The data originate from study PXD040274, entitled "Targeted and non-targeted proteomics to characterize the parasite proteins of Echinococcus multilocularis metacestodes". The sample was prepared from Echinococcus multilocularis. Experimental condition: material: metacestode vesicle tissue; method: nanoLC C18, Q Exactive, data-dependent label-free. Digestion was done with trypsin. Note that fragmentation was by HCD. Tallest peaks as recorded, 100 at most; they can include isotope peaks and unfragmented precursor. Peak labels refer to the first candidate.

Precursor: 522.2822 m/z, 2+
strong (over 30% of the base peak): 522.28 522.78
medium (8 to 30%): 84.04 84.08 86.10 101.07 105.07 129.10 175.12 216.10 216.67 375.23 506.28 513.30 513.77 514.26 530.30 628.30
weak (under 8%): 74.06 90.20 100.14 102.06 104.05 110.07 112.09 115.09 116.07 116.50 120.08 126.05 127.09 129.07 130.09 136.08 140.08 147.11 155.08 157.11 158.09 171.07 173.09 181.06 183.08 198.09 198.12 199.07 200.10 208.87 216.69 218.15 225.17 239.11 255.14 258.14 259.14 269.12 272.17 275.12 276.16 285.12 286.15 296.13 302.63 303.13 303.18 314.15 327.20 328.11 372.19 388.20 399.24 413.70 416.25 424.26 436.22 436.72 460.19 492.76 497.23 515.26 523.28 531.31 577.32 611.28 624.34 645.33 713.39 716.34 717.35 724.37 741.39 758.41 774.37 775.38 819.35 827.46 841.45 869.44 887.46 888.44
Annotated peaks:
mz,ion
175.12,y1
303.18,y2
530.30,y4
645.33,y5
774.37,y6
887.46,y7
399.24,b3
514.26,b4
628.30,b5
741.39,b6
869.44,b7
157.11,y1-18
158.09,y1-17
286.15,y2-17
497.23,b4-17
611.28,b5-17
724.37,b6-17
713.39,a6
841.45,a7
513.77,precursor-17^2
522.28,precursor^2
84.04,imm(E-18)
86.10,imm(L/I)
101.07,imm(Q)
102.06,imm(E)
112.09,imm(R-17)
515.26,b4+i
522.78,precursor^2+i
523.28,precursor^2+2i
531.31,y4+i
Putative peptide: RLEDNLQR (very strong, 99%)
PTMs: none; Calculated monoisotopic mass: 1042.5520 Da; Share of listed intensity explained: 55%; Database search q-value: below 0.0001; Species: Echinococcus multilocularis; Precursor neutral mass: 1042.550 Da; Residues whose order the peaks leave open: none